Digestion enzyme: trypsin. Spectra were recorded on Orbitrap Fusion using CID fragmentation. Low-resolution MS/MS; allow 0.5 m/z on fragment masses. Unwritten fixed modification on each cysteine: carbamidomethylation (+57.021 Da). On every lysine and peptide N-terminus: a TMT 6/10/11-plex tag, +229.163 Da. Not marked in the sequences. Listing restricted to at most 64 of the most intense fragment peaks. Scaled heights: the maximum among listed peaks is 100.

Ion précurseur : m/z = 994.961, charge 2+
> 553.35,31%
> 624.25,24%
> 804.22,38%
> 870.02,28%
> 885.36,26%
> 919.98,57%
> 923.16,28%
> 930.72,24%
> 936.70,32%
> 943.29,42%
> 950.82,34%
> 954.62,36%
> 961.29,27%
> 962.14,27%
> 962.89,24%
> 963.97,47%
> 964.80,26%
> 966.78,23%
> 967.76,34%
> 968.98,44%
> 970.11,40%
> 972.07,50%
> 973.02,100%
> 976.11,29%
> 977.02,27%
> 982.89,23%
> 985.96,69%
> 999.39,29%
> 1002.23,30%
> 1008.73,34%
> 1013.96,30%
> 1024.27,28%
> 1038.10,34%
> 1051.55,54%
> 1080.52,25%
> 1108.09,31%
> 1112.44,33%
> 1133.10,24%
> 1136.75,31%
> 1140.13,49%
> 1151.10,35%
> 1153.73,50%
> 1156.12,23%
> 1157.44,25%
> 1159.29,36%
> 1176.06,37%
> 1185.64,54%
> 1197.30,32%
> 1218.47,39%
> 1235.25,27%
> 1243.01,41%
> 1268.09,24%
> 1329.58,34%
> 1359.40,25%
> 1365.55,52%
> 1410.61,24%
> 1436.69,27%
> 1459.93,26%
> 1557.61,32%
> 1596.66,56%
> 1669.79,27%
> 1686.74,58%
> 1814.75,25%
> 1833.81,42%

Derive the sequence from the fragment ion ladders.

Precursor m/z 994.961 at 2+ works out to 1987.907 Da neutral mass.

y series, C-terminal residue first, counted from water plus a proton (19.018):
y? 804.22: +785.20 = an unread stretch
y? 1218.47: +414.25 = tentatively G + K(+229.16), order unknown
y? 1365.55: +147.08 = F
y? 1436.69: +71.14 = A
y? 1596.66: +159.97 = C(+57.02)
Difference between MH+ and the last y ion: 392.25 = Y with the terminal +229.16

Start at 1.007 (a proton) and follow the b series from the N-terminus:
b2 553.35: +552.34 = tentatively C(+57.02) + Y, or H + W, after taking off the terminal +229.16, order unknown
b3 624.25: +70.90 = A
b5 885.36: +261.11 = tentatively C(+57.02) + T, or F + N, or M(+15.99) + N, order unknown
b6 999.39: +114.03 = N
b7 1185.64: +186.25 = W
b9 1329.58: +143.94 = tentatively G + S, order unknown
b11 1557.61: +228.03 = tentatively D + L/I, or E + V, or M + P, or N + N, order unknown
b12 1686.74: +129.13 = E
b13 1814.75: +128.01 = Q
Subtracting water and the last b ion from MH+: 156.15 = R

b 885.36 plus y 1218.47 differs from the neutral mass plus two protons by 113.91 = N

Putting the steps together: YCAFNNW(143.94 Da)(228.03 Da)EQR. This is not a full sequence.

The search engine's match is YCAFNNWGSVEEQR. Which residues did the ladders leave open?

143.94 Da is GS, whose residues add up to 144.053.
228.03 Da is VE, whose residues add up to 228.111.
Total: 1987.905 Da calculated, 1987.907 Da from the precursor.

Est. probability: 99%
Fragment assignments: 804.22 = y7; 1218.47 = y10; 1365.55 = y11; 1436.69 = y12; 1596.66 = y13; 553.35 = b2; 624.25 = b3; 885.36 = b5; 999.39 = b6; 1185.64 = b7; 1329.58 = b9; 1557.61 = b11; 1686.74 = b12; 1814.75 = b13; 1410.61 = b10-H2O; 1669.79 = b12-NH3; 1157.44 = a7; 985.96 = prec-H2O^2